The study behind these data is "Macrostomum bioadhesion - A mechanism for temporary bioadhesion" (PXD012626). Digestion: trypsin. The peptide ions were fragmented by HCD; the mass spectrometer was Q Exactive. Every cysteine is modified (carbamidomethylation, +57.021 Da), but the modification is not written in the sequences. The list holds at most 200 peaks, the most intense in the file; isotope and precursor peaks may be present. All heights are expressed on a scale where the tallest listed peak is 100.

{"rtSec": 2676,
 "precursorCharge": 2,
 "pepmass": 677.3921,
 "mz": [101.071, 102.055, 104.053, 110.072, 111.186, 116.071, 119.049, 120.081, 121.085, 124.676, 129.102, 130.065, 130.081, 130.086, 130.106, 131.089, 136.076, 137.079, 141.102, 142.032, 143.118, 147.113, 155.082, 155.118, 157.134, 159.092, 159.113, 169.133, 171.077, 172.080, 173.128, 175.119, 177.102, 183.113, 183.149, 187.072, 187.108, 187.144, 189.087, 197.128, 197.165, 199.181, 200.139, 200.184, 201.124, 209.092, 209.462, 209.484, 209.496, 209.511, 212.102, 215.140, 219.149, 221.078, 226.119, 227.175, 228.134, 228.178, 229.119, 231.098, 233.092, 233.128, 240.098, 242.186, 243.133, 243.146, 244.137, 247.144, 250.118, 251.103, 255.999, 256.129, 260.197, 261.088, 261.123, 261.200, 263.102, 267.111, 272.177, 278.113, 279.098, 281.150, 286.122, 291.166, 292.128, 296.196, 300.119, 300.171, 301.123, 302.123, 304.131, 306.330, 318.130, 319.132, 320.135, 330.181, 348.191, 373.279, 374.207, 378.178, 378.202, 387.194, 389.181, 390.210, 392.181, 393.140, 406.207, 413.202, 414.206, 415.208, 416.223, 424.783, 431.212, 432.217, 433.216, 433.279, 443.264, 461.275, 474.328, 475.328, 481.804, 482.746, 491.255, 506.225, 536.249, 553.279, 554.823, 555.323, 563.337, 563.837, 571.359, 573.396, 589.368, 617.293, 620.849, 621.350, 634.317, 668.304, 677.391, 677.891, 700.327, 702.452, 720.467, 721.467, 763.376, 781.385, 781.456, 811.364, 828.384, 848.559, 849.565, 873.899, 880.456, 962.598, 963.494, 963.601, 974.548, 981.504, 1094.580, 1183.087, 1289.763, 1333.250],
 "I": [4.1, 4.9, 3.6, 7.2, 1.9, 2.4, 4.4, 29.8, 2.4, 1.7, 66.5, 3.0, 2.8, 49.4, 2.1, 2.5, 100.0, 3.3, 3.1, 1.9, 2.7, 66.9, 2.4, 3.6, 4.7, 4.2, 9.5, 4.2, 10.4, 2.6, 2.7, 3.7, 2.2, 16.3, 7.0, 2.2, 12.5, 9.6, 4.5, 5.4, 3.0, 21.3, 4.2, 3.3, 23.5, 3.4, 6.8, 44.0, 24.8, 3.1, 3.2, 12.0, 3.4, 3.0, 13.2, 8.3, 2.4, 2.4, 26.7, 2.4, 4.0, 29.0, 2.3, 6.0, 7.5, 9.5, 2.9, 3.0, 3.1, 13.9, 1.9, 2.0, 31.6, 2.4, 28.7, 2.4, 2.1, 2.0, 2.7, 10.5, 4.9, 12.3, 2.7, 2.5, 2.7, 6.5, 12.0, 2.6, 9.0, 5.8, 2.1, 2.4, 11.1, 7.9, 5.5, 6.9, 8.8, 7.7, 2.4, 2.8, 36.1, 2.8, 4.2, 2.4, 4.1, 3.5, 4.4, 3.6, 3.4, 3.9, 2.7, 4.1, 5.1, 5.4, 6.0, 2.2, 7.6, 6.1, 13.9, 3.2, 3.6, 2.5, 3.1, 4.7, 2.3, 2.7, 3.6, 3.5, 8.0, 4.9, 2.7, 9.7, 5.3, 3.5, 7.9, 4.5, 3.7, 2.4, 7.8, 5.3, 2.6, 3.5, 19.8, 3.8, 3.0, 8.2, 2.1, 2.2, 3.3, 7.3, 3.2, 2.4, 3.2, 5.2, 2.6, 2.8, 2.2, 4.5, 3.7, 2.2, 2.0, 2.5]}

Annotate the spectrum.
147.113: y1 +K, 260.197: y2 +I, 373.279: y3 +L, 474.328: y4 +T, 573.396: y5 +V, 720.467: y6 +F, 848.559: y7 +K, 424.783: y7²⁺, 962.598: y8 +N, 481.804: y8²⁺, 563.337: y9²⁺ +Y, 620.849: y10²⁺ +D, 229.119: b2 +LD, 392.181: b3 +Y, 506.225: b4 +N, 634.317: b5 +K, 781.385: b6 +F, 880.456: b7 +V, 981.504: b8 +T, 491.255: b8²⁺, 1094.580: b9 +L, 129.102: y1-H2O, 130.086: y1-NH3, 242.186: y2-H2O, 702.452: y6-H2O, 554.823: y9-NH3²⁺, 617.293: b5-NH3, 763.376: b6-H2O, 432.217: b7-NH3²⁺, 963.494: b8-H2O, 482.746: b8-NH3²⁺, 201.124: a2, 677.391: parent²⁺, 187.144: internal-TL-CO, 197.128: internal-TL-H2O, 199.181: internal-LI-CO, 215.140: internal-TL, 219.149: internal-FV-CO, 227.175: internal-LI, 243.146: internal-NK, 247.144: internal-FV, 250.118: internal-YN-CO, 251.103: internal-DY-CO, 278.113: internal-YN, 279.098: internal-DY, 330.181: internal-FVT-H2O, 348.191: internal-FVT, 390.210: internal-NKF, 393.140: internal-DYN, 406.207: internal-YNK, 461.275: internal-FVTL, 553.279: internal-YNKF, 120.081: imm(F), 136.076: imm(Y), 121.085: imm(F) 13C, 131.089: y1-NH3 13C, 137.079: imm(Y) 13C, 200.184: internal-LI-CO 13C, 228.178: internal-LI 13C, 261.200: y2 13C, 475.328: y4 13C, 555.323: y9-NH3²⁺ 13C, 563.837: y9²⁺ 13C, 621.350: y10²⁺ 13C, 677.891: parent²⁺ 13C, 721.467: y6 13C, 849.565: y7 13C, 963.601: y8 13C

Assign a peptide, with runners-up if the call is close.
LDYNKFVTLIK (almost certain)

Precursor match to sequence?
The calculated m/z is 677.3925, so the error is -0.5 ppm.

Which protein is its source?
Uncharacterized protein (BOX15_Mlig010589g1, A0A267DI56), residues 151 to 161.

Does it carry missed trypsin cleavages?
1: after K5.